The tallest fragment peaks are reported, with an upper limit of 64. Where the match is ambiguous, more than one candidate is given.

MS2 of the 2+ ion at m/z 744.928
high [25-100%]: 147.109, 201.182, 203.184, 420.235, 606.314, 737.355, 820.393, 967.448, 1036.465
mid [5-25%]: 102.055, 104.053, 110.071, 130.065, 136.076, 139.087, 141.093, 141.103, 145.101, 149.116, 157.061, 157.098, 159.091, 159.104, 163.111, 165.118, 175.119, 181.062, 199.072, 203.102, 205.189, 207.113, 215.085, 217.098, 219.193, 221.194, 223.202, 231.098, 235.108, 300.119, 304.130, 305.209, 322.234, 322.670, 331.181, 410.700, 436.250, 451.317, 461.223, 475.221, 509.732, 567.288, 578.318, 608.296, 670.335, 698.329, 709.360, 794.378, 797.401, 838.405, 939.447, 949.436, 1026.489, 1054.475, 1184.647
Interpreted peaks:
436.250  b1
698.329  b3
104.053  Imm-M
567.288  b2
305.209  cleaved tag
797.401  b4
451.317  y1
670.335  a3
Assignment: [+304.2054]-MMMVLGAK[+304.2054]
Estimated confidence: 90%
Chemical formula: C51[13C]14H117N15[15N]2O15S3 | Monoisotopic mass: 1487.8488 Da | Matched intensity: 13% | Bond coverage: 5 of 7 | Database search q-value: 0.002 | Precursor neutral mass: 1487.841 Da | Order not shown by the fragments: L5-A7

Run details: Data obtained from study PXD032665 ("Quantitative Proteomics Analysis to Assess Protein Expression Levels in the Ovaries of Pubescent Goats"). The analysed material came from Capra hircus. Sample details: strain: Anhui white goat; material: ovary; itraq mix: prepubertal and pubertal ovaries. Digestion of the proteins employed trypsin. Instrument used: Q Exactive HF.